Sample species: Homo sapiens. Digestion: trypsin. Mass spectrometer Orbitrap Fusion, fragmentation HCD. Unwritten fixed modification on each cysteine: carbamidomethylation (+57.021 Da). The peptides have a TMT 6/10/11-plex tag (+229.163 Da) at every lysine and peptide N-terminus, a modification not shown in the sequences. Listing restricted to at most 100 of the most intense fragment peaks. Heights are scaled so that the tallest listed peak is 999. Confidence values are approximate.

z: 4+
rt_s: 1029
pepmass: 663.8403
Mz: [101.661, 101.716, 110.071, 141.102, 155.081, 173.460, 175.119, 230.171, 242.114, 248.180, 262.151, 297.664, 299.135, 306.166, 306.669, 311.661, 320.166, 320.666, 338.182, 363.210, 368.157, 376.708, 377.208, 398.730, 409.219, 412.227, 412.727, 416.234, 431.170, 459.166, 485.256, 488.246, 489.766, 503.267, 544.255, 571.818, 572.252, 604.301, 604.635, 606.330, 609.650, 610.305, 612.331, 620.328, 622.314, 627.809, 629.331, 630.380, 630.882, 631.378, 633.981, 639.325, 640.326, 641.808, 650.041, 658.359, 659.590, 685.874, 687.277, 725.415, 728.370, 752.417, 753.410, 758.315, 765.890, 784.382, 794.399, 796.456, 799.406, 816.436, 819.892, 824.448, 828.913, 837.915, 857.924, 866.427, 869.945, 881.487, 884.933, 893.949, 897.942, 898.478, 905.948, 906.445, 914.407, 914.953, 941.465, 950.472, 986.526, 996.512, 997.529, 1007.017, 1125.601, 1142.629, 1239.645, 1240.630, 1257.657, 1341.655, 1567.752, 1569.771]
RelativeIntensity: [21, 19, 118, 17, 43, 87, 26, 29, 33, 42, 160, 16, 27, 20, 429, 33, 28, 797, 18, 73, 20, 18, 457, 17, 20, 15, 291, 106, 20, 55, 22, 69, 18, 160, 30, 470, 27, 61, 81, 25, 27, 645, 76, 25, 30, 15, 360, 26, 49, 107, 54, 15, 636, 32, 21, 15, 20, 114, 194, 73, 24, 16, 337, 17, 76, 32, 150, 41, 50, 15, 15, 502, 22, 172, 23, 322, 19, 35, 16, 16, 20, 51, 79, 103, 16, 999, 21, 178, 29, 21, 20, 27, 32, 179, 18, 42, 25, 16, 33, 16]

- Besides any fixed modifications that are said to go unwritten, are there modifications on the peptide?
  No, there is none to report.

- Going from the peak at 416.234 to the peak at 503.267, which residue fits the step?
  Gap: 87.033 | Match: serine (S) | Residue mass: 87.032

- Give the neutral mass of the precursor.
  That works out to 2651.332 Da: (m/z − 1.00728) × 4.

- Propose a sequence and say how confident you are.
  - ADSHLAPGSGCIDGAVVATRPESR	0.99

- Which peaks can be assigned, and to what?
  110.07,imm H
155.08,internal-PG
175.12,y1
230.17,tag ion
242.11,internal-PGS
262.15,y2
299.14,internal-PGSG
311.66,b4-H2O++
320.67,b4++
338.18,internal-SHL
377.21,b5++
409.22,internal-SHLA
412.73,b6++
416.23,b2
459.17,internal-PGSGC
485.26,b3-H2O
488.25,y4
489.77,b8++
503.27,b3
571.82,y11++
572.25,internal-PGSGCI
610.31,y18+++
612.33,a4
620.33,y12-H2O++
622.31,b4-H2O
629.33,y12++
633.98,y19+++
640.33,b4
641.81,b11++
659.59,precursor-NH3++++
685.87,y13++
725.42,a5
728.37,y6-NH3
753.41,b5
765.89,y14++
794.40,y15++
796.46,a6
799.41,y7-NH3
816.44,y7
819.89,b15++
824.45,b6
828.91,y16-H2O++
837.92,y16++
866.43,y17++
898.48,y8-NH3
905.95,y18-H2O++
906.45,y18-NH3++
914.95,y18++
941.47,y19-H2O++
950.47,y19++
1007.02,y20++
1125.60,y11-NH3
1142.63,y11
1239.65,y12-H2O
1240.63,y12-NH3
1257.66,y12
1567.75,b14
1569.77,y15-H2O

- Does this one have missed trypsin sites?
  There are none.

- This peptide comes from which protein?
  RBAK downstream neighbor protein (RBAKDN, A6NC62), residues 51 to 74.

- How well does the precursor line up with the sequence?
  The theoretical value, m/z 663.8395, yields a relative error of +1.2 ppm.